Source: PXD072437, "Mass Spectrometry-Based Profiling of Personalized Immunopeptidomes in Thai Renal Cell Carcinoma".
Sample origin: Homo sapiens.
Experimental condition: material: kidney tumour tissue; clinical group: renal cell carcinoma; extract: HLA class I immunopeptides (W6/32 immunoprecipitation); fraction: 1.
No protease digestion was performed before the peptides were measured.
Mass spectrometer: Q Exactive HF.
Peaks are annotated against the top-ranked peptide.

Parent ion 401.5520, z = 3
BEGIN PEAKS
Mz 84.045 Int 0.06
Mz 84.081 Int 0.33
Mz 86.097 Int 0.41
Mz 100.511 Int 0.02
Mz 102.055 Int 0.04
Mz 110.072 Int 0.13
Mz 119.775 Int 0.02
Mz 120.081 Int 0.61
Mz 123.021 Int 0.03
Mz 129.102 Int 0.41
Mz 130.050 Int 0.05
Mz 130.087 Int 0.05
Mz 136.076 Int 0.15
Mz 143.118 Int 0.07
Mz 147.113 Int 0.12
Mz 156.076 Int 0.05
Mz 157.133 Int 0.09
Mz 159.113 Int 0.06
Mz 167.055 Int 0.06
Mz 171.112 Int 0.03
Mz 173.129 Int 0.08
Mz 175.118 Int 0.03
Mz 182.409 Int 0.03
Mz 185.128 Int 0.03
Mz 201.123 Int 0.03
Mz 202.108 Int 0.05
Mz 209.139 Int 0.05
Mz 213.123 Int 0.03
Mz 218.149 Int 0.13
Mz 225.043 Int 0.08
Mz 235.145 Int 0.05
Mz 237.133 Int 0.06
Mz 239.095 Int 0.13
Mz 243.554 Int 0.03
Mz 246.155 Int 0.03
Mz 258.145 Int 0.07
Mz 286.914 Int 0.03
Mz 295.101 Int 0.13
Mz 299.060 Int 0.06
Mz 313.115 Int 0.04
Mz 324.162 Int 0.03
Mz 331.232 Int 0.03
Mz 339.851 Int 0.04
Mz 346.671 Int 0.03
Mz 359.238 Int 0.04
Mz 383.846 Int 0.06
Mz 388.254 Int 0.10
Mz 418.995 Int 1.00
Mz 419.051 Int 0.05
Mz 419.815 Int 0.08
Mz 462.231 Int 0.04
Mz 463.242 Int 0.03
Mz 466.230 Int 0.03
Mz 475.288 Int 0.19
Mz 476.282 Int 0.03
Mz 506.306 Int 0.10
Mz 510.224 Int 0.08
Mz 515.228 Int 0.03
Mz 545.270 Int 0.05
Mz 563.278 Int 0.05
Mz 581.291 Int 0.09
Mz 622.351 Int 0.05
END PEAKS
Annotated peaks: 84.081 [immonium K-17] | 86.097 [immonium L/I] | 120.081 [immonium F] | 129.102 [y1-18] | 130.087 [y1-17] | 136.076 [immonium Y] | 147.113 [y1] | 201.123 [y2-17] | 213.123 [b2-17] | 218.149 [y2] | 258.145 [internal-SGL] | 331.232 [y3] | 388.254 [y4] | 462.231 [b4-18] | 475.288 [y5] | 563.278 [b5-18] | 581.291 [b5] | 622.351 [y6]
Ranked matches:
- KTYSTFSGLAK (99%)
Chemical formula: C55H87N13O17 | Calculated monoisotopic mass: 1201.6343 Da | Error: -0.1 ppm | Cleavages seen: 6 of 10 | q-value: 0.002 | Organism: Homo sapiens | Measured neutral mass: 1201.634 Da | Residues whose order the peaks leave open: K1-T5